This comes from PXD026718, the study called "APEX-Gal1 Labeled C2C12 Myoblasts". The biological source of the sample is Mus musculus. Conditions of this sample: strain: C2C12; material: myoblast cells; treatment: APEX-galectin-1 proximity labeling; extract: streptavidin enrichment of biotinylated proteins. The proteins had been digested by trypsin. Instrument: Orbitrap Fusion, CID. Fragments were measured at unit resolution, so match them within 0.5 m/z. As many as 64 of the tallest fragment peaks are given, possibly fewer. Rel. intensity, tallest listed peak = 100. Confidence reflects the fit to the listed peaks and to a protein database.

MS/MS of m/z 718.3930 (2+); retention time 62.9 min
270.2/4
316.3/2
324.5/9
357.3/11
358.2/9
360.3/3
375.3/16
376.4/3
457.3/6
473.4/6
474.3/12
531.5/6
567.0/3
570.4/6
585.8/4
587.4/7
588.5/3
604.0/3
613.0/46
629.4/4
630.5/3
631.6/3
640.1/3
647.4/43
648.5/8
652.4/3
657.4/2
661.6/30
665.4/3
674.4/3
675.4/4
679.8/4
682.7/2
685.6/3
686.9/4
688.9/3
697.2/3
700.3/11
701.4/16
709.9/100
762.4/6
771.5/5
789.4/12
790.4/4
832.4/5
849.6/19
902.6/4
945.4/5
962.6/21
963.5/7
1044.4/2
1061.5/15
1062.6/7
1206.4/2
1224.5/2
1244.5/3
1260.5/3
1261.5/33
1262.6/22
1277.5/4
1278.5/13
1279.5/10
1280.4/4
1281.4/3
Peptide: NPYVLSDK(tmt)DR (confidence 0.99)
PTMs: a TMT 6/10/11-plex tag on K8
Theoretical neutral mass: 1434.7670 Da
Mass error: +3.1 ppm
Intensity explained: 49%
Cleavages seen: 7 of 9
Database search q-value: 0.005
Source protein: Leucyl-cystinyl aminopeptidase (Lnpep, Q8C129)
Neutral mass: 1434.771 Da
Fragment annotation:
357.3  b3-H2O
375.3  b3
376.4  b3 iso1
457.3  b4-NH3
474.3  b4
531.5  y7++
570.4  b5-NH3
587.4  b5
588.5  b5 iso1
613.0  y8++
629.4  y3-H2O
647.4  y3
648.5  y3 iso1
657.4  b6-NH3
661.6  y9++
674.4  b6
762.4  y4
771.5  b7-H2O
789.4  b7
790.4  b7 iso1
832.4  y5-NH3
849.6  y5
962.6  y6
963.5  y6 iso1
1061.5  y7
1062.6  y7 iso1